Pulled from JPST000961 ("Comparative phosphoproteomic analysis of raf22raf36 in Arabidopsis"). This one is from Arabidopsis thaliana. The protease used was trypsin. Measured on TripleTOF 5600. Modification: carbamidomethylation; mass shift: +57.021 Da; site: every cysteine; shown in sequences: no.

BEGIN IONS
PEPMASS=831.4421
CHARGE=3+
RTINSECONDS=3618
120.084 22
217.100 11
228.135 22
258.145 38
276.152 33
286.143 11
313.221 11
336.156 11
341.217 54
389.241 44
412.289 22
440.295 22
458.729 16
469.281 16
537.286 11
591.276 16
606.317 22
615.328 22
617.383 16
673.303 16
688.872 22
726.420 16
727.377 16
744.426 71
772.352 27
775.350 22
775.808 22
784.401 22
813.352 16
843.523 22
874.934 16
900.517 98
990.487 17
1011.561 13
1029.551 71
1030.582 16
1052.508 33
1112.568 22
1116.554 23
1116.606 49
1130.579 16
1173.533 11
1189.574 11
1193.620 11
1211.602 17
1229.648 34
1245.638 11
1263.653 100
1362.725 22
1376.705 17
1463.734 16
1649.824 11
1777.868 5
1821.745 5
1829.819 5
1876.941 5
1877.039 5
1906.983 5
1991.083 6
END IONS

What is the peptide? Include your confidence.
AGVLVGTGM[Oxidation]GGLTVFSEGVQNLIEK
Confidence: near certain

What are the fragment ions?
120.084 immonium F, 228.135 b3, 258.145 y2-H2O, 276.152 y2, 313.221 a4, 341.217 b4, 389.241 y3, 412.289 a5, 440.295 b5, 726.420 y6-H2O, 744.426 y6, 784.401 b9-H2O, 900.517 y8, 1011.561 y9-H2O, 1029.551 b12, 1112.568 b13-H2O, 1116.606 y10, 1130.579 b13, 1229.648 b14, 1245.638 y11-H2O, 1263.653 y11, 1362.725 y12, 1376.705 b15, 1463.734 b16, 1649.824 b18, 1876.941 b20

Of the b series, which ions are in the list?
b3, b4, b5, b12, b13, b14, b15, b16, b18 and b20.

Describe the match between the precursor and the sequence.
Calc. m/z 831.4404, error +2.1 ppm.